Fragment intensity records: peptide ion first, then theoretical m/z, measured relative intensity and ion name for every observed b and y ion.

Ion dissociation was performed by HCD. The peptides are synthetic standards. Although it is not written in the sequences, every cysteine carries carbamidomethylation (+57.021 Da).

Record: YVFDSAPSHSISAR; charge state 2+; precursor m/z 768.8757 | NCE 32
175.119 (5) y1
246.156 (2) y2
263.139 (28) b2
333.188 (6) y3
379.201 (1) y7 2+
410.207 (2) b3
427.728 (20) y8 2+
446.272 (4) y4
463.246 (5) y9 2+
506.762 (10) y10 2+
525.234 (3) b4
533.304 (10) y5
564.276 (5) y11 2+
612.266 (2) b5
637.810 (24) y12 2+
670.363 (7) y6
683.304 (1) b6
687.344 (4) y13 2+
757.395 (7) y7
854.448 (100) y8
925.485 (17) y9
1004.447 (1) b9
1012.517 (26) y10
1091.479 (1) b10
1127.544 (22) y11
1274.612 (34) y12
1373.681 (1) y13

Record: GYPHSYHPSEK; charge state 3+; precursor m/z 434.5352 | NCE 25
147.113 (3) y1
221.092 (13) b2
230.624 (8) y4 2+
276.155 (1) y2
299.153 (1) y5 2+
421.683 (4) b7 2+
424.201 (2) y7 2+
460.240 (16) y4
492.730 (20) y8 2+
541.257 (100) y9 2+
847.394 (13) y7

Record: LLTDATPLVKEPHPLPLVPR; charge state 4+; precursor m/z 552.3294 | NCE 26
175.119 (1) y1
227.175 (5) b2
272.172 (2) y2
291.192 (18) y5 2+
328.223 (11) b3
371.240 (1) y3
396.261 (17) y7 2+
443.250 (4) b4
464.790 (2) y8 2+
484.324 (1) y4
498.977 (1) y13 3+
513.316 (51) y9 2+
531.328 (49) y14 3+
542.647 (5) b15 3+
565.010 (15) y15 3+
577.838 (4) y10 2+
581.377 (68) y5
588.689 (23) y16 3+
591.342 (2) b11 2+
615.335 (2) b6
627.031 (100) y17 3+
641.885 (11) y11 2+
660.714 (2) y18 3+
691.419 (8) y12 2+
708.398 (7) b13 2+
747.961 (4) y13 2+
791.514 (24) y7
796.488 (65) y14 2+
813.467 (1) b15 2+
825.472 (1) b8
847.012 (4) y15 2+
882.530 (4) y16 2+
940.044 (2) y17 2+
1025.625 (2) y9

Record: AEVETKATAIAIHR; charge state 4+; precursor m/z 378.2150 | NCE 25
156.593 (6) y2 2+
175.119 (15) y1
201.087 (36) b2
213.135 (8) y3 2+
248.653 (18) y4 2+
300.155 (2) b3
305.195 (10) y5 2+
312.178 (35) y2
327.538 (1) y9 3+
340.714 (3) y6 2+
361.221 (6) y10 3+
391.238 (4) y7 2+
404.235 (4) y11 3+
415.716 (1) b8 2+
425.262 (48) y3
426.756 (6) y8 2+
429.198 (1) b4
437.258 (27) y12 3+
451.235 (1) b9 2+
480.272 (10) y13 3+
490.804 (8) y9 2+
496.299 (100) y4
530.246 (1) b5
541.327 (21) y10 2+
605.849 (19) y11 2+
609.383 (19) y5
655.383 (1) y12 2+
680.420 (8) y6
729.378 (1) b7
781.468 (8) y7
830.425 (3) b8
852.505 (10) y8
901.463 (3) b9
980.600 (1) y9
1014.547 (1) b10

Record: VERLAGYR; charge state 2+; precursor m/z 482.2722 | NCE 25
175.119 (53) y1
229.118 (21) b2
368.217 (100) y6 2+
385.219 (27) b3
395.204 (8) y3
466.241 (25) y4
569.341 (19) b5
579.325 (46) y5
626.362 (7) b6
789.425 (70) b7

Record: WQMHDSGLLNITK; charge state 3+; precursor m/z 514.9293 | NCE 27
147.113 (20) y1
238.147 (2) y4 2+
248.160 (39) y2
292.126 (2) b4 2+
294.689 (15) y5 2+
315.145 (14) b2
349.639 (10) b5 2+
351.231 (7) y6 2+
361.245 (17) y3
393.155 (5) b6 2+
421.666 (2) b7 2+
475.287 (63) y4
478.208 (3) b8 2+
549.301 (33) y10 2+
583.245 (13) b4
588.372 (100) y5
591.772 (3) b10 2+
614.821 (75) y11 2+
678.851 (47) y12 2+
698.838 (11) b12 2+
701.456 (14) y6
758.477 (40) y7
842.325 (17) b7
845.509 (35) y8
955.409 (15) b8
960.536 (26) y9
1068.493 (3) b9
1097.595 (9) y10
1182.536 (7) b10

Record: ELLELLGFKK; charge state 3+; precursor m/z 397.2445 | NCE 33
147.113 (17) y1
211.642 (1) y3 2+
240.152 (6) y4 2+
243.134 (93) b2
275.208 (31) y2
296.694 (15) y5 2+
353.237 (10) y6 2+
356.218 (19) b3
417.758 (7) y7 2+
422.276 (14) y3
474.300 (9) y8 2+
479.298 (100) y4
485.261 (3) b4
592.382 (67) y5
705.466 (52) y6
834.508 (26) y7
947.592 (1) y8

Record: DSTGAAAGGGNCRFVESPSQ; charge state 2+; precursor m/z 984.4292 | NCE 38
147.076 (73) y1
203.066 (8) b2
234.108 (80) y2
331.161 (100) y3
361.135 (10) b4
418.193 (29) y4
432.173 (19) b5
503.210 (10) b6
1109.504 (7) y9
1280.569 (9) y11
1337.590 (13) y12
1394.612 (26) y13
1465.649 (14) y14
1536.686 (14) y15

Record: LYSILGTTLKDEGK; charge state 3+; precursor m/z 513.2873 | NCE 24
147.113 (2) y1
204.134 (3) y2
277.155 (13) b2
333.177 (3) y3
364.187 (3) b3
395.719 (1) y7 2+
446.243 (1) y8 2+
448.204 (1) y4
474.753 (6) y9 2+
477.271 (1) b4
531.295 (17) y10 2+
576.299 (1) y5
587.838 (8) y11 2+
590.355 (1) b5
631.354 (100) y12 2+
667.864 (1) b12 2+
689.383 (1) y6
712.885 (25) y13 2+
790.430 (1) y7
891.478 (1) y8
948.500 (6) y9
1061.584 (4) y10

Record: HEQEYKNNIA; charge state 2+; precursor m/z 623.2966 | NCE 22
267.109 (29) b2
395.167 (7) b3
522.231 (20) b8 2+
524.210 (13) b4
578.773 (100) b9 2+
687.273 (30) b5
815.368 (9) b6
979.484 (21) y8
1108.527 (14) y9

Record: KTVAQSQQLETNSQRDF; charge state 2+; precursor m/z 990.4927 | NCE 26
230.150 (6) b2
329.218 (12) b3
400.255 (17) b4
437.214 (12) y3
528.314 (19) b5
615.346 (12) b6
652.305 (17) y5
743.405 (13) b7
766.348 (16) y6
790.869 (7) y13 2+
850.440 (31) b15 2+
867.396 (48) y7
871.463 (22) b8
875.921 (13) y15 2+
907.953 (100) b16 2+
926.445 (21) y16 2+
984.547 (23) b9
996.438 (39) y8
1109.522 (24) y9
1113.590 (24) b10
1237.581 (18) y10
1328.680 (8) b12
1452.671 (7) y12

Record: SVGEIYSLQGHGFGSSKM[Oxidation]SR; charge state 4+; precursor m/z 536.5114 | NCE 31
175.119 (14) y1
187.108 (55) b2
244.129 (12) b3
373.172 (8) b4
384.687 (4) y7 2+
469.898 (8) y13 3+
486.256 (5) b5
486.732 (7) y9 2+
498.909 (15) y14 3+
553.263 (36) y15 3+
555.261 (14) y10 2+
583.772 (25) y11 2+
590.958 (19) y16 3+
624.313 (16) y5
627.965 (7) b18 3+
647.802 (26) y12 2+
649.319 (6) b6
652.979 (23) y18 3+
704.344 (37) y13 2+
711.345 (6) y6
747.860 (100) y14 2+
829.391 (94) y15 2+
885.933 (22) y16 2+
915.435 (6) y8
972.457 (10) y9